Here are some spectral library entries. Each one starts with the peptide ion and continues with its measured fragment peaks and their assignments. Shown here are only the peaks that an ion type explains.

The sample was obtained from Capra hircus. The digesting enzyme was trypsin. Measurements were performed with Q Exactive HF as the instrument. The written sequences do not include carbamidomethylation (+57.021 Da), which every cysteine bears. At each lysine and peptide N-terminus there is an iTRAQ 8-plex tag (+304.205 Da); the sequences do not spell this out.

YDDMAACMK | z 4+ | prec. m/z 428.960
900.403 0.100 (b_5)
829.365 0.229 (b_4)
801.368 0.041 (a_4)
742.393 0.052 (y_3)
698.326 0.900 (b_3)
583.292 0.170 (b_2)
582.357 0.239 (y_2)
468.272 0.166 (b_1)
451.314 0.710 (y_1)
440.277 0.062 (a_1)
305.209 0.191 (cleaved tag)
303.112 0.052 (internal-AAC)
232.075 0.077 (internal-AC)
231.061 0.078 (internal-DD)
204.080 0.054 (internal-AC-CO)
203.086 0.039 (internal-MA)
175.091 0.045 (internal-MA-CO)
143.081 0.051 (internal-AA)
136.076 0.664 (Y immonium)
133.043 0.647 (C(cam) immonium)
104.053 1.000 (M immonium)
Match confidence: 0.99

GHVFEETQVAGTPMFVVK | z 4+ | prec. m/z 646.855
1232.617 0.123 (b_8)
1104.558 0.117 (b_7)
1086.547 0.155 (b_7-H2O)
1024.615 0.062 (y_6)
1003.510 0.158 (b_6)
874.468 0.171 (b_5)
796.519 0.204 (y_4)
745.426 0.202 (b_4)
701.866 0.114 (b_10 2+)
666.346 0.372 (b_9 2+)
657.838 0.069 (b_9-NH3 2+)
657.341 0.058 (b_9-H2O 2+)
649.451 0.282 (y_3)
616.812 1.000 (b_8 2+)
607.807 0.619 (b_8-H2O 2+)
598.357 0.389 (b_3)
570.362 0.086 (a_3)
552.784 0.460 (b_7 2+)
550.382 0.805 (y_2)
543.778 0.805 (b_7-H2O 2+)
502.259 0.609 (b_6 2+)
499.289 0.447 (b_2)
475.238 0.060 (internal-PMFV)
471.294 0.103 (a_2)
451.314 0.868 (y_1)
437.738 0.366 (b_5 2+)
376.169 0.206 (internal-PMF)
373.216 0.155 (b_4 2+)
362.230 0.141 (b_1)
299.682 0.245 (b_3 2+)
277.118 0.066 (internal-FE)
250.148 0.223 (b_2 2+)
247.144 0.070 (internal-VF)
230.114 0.135 (internal-TQ)
229.100 0.424 (internal-PM)
219.149 0.156 (internal-VF-CO)
212.103 0.103 (internal-TQ-H2O)
201.105 0.419 (internal-PM-CO)
171.113 0.061 (internal-VA)
159.076 0.067 (internal-GT)
131.081 0.057 (internal-GT-CO)
129.066 0.065 (internal-AG)
110.071 0.078 (H immonium)
101.071 0.247 (Q immonium)
Match confidence: 0.99